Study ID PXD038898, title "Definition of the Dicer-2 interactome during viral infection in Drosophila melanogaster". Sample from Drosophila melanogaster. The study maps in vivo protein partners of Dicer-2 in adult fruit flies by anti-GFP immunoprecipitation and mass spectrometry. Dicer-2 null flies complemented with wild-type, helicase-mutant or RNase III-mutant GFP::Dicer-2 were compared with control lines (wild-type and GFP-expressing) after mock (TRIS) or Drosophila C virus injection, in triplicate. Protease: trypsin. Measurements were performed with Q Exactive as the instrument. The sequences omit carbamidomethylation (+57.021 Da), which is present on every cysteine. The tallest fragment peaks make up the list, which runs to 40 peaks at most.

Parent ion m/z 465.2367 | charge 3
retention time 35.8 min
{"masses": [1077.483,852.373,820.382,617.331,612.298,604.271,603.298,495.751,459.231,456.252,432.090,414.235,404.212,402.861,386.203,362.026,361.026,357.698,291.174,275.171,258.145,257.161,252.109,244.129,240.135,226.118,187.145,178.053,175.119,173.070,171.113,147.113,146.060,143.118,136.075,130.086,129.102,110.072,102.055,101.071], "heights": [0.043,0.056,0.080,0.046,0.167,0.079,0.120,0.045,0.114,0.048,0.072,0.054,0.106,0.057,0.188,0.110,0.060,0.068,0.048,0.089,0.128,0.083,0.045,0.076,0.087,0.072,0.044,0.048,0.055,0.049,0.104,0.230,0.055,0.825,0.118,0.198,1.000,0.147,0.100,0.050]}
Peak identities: {"147.113": "y1+", "275.171": "y2+", "404.212": "y3+", "852.373": "y6+", "612.298": "y9++", "171.113": "b2+", "414.235": "b4+", "495.751": "b8++", "129.102": "y1-H2O+", "130.086": "y1-NH3+", "257.161": "y2-H2O+", "258.145": "y2-NH3+", "386.203": "y3-H2O+", "604.271": "y4-H2O+", "1077.483": "y8-H2O+", "603.298": "y9-H2O++", "143.118": "a2+", "459.231": "precursor-H2O+++", "244.129": "internal-KD", "101.071": "immonium Q", "102.055": "immonium E"}
Top hit: GLKDKTEW[+31.9898]EQK
Probability: 0.85
Competing matches: none found
PTMs: dioxidation on W8
Molecular formula: C60H96N16O22
Calculated monoisotopic mass: 1392.6885 Da
Bond coverage: 6 of 10
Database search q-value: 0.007
Source protein: High mobility group protein Z (HmgZ, Q06943)
Taxon: Drosophila melanogaster
Measured neutral mass: 1392.688 Da